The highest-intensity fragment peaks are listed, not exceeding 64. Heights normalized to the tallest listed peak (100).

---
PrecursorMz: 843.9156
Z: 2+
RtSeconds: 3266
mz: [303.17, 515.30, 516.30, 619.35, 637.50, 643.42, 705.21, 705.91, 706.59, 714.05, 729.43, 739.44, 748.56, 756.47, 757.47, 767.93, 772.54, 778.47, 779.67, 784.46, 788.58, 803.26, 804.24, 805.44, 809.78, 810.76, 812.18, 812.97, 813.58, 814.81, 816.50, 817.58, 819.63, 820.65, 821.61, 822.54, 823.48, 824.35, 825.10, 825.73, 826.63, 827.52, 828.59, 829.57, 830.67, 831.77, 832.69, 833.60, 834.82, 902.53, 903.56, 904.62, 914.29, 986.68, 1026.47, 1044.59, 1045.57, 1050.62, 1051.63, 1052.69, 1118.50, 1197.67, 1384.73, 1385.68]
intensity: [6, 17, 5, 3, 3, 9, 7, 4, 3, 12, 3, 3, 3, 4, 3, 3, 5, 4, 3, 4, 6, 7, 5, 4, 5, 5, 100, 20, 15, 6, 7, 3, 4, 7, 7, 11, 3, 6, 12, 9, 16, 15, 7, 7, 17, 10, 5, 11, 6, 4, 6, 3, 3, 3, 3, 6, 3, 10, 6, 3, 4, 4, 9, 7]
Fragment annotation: 515.30 (y5), 714.05 (y12^2), 1050.62 (y9), 1384.73 (b11), 643.42 (y6), 1385.68 (b11+i), 1051.63 (y9+i), 1044.59 (b8), 903.56 (y8), 303.17 (y3), 516.30 (y5+i), 1197.67 (y10), 778.47 (y13^2), 784.46 (b6), 904.62 (y8+i), 619.35 (b5-H2O), 739.44 (y7-NH3), 914.29 (b7-NH3), 637.50 (b5), 1026.47 (b8-H2O), 1045.57 (b8+i)
Interpretation: MEQTFFM[Oxidation]IKPDGVK 0.99
Mods: oxidation on M7
Molecular formula: C76H119N17O22S2
Calculated mass: 1685.8157 Da
Matched intensity: 25%
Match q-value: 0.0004
Precursor neutral mass: 1685.817 Da

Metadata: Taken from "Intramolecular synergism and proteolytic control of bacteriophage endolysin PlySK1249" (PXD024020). Species in the dataset: Streptococcus agalactiae FSL S3-026 and Streptococcus dysgalactiae subsp. equisimilis SK1249. Protein digestion was performed with trypsin. Low-resolution MS/MS; allow 0.5 m/z on fragment masses.